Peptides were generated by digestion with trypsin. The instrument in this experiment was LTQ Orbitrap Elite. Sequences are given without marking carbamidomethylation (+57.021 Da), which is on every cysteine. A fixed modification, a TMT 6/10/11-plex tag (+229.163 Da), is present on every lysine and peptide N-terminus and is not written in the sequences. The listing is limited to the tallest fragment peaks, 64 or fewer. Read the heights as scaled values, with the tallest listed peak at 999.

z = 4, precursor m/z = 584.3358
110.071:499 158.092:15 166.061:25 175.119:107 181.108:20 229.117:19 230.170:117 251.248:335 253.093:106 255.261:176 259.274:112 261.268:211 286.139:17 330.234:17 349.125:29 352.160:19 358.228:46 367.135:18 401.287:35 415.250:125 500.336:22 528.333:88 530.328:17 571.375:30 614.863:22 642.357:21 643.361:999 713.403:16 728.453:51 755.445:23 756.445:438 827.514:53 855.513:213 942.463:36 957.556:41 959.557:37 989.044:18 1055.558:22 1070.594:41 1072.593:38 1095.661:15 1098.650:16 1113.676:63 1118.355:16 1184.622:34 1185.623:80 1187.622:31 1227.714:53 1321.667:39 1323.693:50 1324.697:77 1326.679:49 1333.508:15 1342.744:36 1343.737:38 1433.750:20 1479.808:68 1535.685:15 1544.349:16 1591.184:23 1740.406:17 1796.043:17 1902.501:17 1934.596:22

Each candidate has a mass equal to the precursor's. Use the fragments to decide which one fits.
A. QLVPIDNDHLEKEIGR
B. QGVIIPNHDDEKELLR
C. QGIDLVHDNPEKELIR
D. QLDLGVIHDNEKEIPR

Answer: C

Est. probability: 0.99
Assignments:
mz,ion
643.361,b4
110.071,immonium H
756.445,b5
855.513,b6
415.250,b2
230.170,tag ion
175.119,y1
253.093,int. HD
528.333,b3
1479.808,y10
1113.676,y7
1227.714,y8
827.514,a6
728.453,a5
358.228,b1
1343.737,y9 isotope
1342.744,y9
401.287,y3
500.336,a3
229.117,int. ID
352.160,int. VHD
989.044,y15(2+)
367.135,int. HDN
530.328,y4
286.139,int. GID
330.234,a1
713.403,int. PEKE
158.092,y1-17
1095.661,y7-18